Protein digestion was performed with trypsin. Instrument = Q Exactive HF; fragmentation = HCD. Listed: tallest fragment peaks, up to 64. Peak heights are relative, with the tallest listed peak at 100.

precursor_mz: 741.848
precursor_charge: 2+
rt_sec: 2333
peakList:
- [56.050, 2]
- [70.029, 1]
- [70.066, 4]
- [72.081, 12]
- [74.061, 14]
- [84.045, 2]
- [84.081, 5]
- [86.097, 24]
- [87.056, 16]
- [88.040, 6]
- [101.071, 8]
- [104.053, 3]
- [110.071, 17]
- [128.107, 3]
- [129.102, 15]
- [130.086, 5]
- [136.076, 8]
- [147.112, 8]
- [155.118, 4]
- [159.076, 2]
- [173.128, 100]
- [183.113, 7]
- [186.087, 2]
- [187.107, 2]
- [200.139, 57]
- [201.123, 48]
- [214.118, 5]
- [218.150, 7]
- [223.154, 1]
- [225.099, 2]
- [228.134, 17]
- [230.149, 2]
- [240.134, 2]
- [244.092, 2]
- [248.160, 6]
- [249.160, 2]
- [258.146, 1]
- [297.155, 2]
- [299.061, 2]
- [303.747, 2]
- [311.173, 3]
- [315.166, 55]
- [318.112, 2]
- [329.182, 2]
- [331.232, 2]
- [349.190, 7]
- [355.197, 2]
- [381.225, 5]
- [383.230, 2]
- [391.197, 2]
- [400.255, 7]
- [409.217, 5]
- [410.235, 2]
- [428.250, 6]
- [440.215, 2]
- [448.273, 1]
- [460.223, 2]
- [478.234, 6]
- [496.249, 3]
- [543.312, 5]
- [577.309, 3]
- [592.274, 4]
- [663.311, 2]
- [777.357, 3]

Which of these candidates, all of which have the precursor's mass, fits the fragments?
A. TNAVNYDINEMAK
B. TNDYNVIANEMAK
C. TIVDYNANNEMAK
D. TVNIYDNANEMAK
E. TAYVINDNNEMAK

D = TVNIYDNANEMAK. Matched b and y ions per candidate: 6 for A, 6 for B, 6 for C, 10 for D and 5 for E.

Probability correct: 99%
Annotated peaks:
147.112: y1
218.150: y2
349.190: y3
478.234: y4
592.274: y5
663.311: y6
777.357: y7
201.123: b2
315.166: b3
428.250: b4
129.102: y1-H2O
130.086: y1-NH3
200.139: y2-H2O
460.223: y4-H2O
183.113: b2-H2O
297.155: b3-H2O
410.235: b4-H2O
74.061: a1
173.128: a2
400.255: a4
186.087: int NA
214.118: int VN
228.134: int NI
244.092: int NE
391.197: int NIY
72.081: V immonium
84.045: E-H2O immonium
84.081: K-NH3 immonium
86.097: L/I immonium
87.056: N immonium
88.040: D immonium
104.053: M immonium
136.076: Y immonium